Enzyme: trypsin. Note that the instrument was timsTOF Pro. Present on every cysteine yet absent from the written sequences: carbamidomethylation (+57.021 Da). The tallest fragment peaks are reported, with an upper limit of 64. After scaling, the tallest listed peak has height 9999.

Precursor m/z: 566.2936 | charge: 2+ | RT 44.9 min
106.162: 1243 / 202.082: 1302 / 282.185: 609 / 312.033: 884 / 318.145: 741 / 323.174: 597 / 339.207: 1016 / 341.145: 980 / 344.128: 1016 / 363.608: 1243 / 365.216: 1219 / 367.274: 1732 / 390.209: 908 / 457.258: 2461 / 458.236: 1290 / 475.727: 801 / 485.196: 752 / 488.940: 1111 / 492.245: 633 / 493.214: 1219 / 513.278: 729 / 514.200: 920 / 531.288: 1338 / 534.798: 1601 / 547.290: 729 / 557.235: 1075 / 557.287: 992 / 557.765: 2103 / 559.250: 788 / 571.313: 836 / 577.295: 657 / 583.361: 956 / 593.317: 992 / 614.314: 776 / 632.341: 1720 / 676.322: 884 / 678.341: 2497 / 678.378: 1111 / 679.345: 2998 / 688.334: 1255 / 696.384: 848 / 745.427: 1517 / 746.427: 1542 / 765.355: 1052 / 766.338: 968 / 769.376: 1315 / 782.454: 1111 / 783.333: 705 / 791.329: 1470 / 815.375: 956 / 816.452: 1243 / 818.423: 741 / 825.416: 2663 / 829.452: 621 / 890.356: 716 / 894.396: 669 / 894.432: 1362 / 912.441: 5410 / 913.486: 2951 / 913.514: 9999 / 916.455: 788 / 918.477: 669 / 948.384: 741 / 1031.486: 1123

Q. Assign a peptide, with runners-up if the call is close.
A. AM[Oxidation]PALLEQSR
Confidence: 99%
Close rivals: none found

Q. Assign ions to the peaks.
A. 323.174 = b4-CH4SO, 390.209 = y3, 457.258 = y8^2+, 557.287 = precursor-H2O^2+, 614.314 = y5-H2O, 632.341 = y5, 678.378 = b7-CH4SO, 745.427 = y6, 816.452 = y7, 913.514 = y8

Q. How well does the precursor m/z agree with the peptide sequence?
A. Calculated m/z 566.2950 implies an error of -2.4 ppm.

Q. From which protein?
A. Glucan 1,3-beta-glucosidase 3 (exg3, O74799), residues 364 to 373.

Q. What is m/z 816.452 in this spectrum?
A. Ion y7 is the peak at m/z 816.452: the last 7 residues (ALLEQSR), charge 1+.

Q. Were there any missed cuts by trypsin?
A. Missed sites: 0.